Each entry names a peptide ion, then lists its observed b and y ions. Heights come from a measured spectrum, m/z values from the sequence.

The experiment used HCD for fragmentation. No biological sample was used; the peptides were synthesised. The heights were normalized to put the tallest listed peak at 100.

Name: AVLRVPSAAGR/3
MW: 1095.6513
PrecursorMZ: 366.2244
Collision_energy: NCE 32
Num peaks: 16
171.113 9 b2
175.119 10 y1
220.653 2 b4^2
232.140 4 y2
279.653 5 y6^2
303.178 9 y3
374.215 10 y4
407.238 10 y8^2
440.298 11 b4
461.247 15 y5
463.780 100 y9^2
513.314 15 y10^2
539.366 5 b5
558.299 26 y6
657.368 11 y7
723.451 1 b7

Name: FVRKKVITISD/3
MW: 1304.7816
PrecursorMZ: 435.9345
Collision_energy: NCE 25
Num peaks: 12
134.045 51 y1
221.077 51 y2
330.221 1 b5^2
379.755 1 b6^2
403.245 1 b3
436.297 8 b7^2
486.821 30 b8^2
530.330 18 y9^2
531.340 3 b4
543.363 100 b9^2
586.879 63 b10^2
871.588 5 b7

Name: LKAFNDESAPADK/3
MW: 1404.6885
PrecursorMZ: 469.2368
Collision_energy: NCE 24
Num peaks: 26
147.113 5 y1
215.618 29 y4^2
242.186 10 b2
251.137 4 y5^2
262.140 8 y2
287.671 1 b5^2
294.653 2 y6^2
313.223 1 b3
333.177 6 y3
345.184 13 b6^2
409.706 8 b7^2
430.230 100 y4
453.222 4 b8^2
460.292 3 b4
473.709 1 y9^2
501.267 26 y5
574.335 4 b5
588.299 90 y6
646.810 10 y12^2
689.362 25 b6
717.341 10 y7
818.404 8 b7
832.368 4 y8
905.436 7 b8
946.411 2 y9
976.473 4 b9

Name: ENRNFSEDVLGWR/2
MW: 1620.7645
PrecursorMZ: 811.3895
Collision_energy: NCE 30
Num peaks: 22
175.119 21 y1
361.198 4 y2
400.194 11 b3
418.220 14 y3
496.707 3 b8^2
531.304 10 y4
630.372 67 y5
661.305 1 b5
689.847 6 y11^2
745.399 13 y6
746.868 100 y12^2
748.337 1 b6
874.442 4 y7
877.380 9 b7
961.474 19 y8
992.407 56 b8
1091.475 9 b9
1108.542 9 y9
1204.559 13 b10
1222.585 16 y10
1261.581 13 b11
1447.660 9 b12